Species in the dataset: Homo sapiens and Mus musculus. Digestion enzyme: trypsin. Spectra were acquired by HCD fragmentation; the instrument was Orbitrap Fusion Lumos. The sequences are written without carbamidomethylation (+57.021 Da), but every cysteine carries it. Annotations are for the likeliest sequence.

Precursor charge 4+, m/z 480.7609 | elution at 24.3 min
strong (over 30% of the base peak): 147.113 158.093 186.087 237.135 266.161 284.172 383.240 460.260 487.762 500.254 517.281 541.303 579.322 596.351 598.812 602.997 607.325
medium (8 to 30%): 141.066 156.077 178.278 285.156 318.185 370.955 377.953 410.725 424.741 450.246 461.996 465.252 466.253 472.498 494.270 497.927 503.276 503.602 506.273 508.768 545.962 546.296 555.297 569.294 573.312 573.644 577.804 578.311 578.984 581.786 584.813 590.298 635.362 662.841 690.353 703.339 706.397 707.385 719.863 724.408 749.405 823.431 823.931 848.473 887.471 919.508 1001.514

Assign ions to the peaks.
y(1) +K = 147.113, y(2) +H = 284.172, y(3) +V = 383.240, y(5) +NV = 596.351, y(6) +Q = 724.408, y(7) +Y = 887.471, y(8) +N = 1001.514, y(13)^3+ = 545.962, y(14)^3+ +V = 578.984, b(2) +NA = 186.087, b(3) +V = 285.156, b(7)^2+ = 410.725, b(8) +V = 919.508, b(8)^2+ = 460.260, b(9)^2+ +N = 517.281, b(10)^2+ +Y = 598.812, b(11)^2+ +Q = 662.841, b(12)^2+ +N = 719.863, b(14)^3+ +VV = 546.296, y(2)-H2O = 266.161, y(5)-NH3 = 579.322, y(6)-NH3 = 707.385, b(9)-NH3^2+ = 508.768, b(10)-NH3^2+ = 590.298, a(2) = 158.093, internal VH = 237.135, internal NVVH = 450.246

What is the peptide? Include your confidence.
NAVIRHEVNYQNVVHK
P(correct): 0.99
Runners-up: -

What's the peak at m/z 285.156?
m/z: 285.156 | Ion: b(3) | Description: the first 3 residues (NAV), charge 1+

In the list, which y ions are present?
y1, y2, y3, y5, y6, y7, y8, y13 and y14.

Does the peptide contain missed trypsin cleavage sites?
1 altogether: after R5.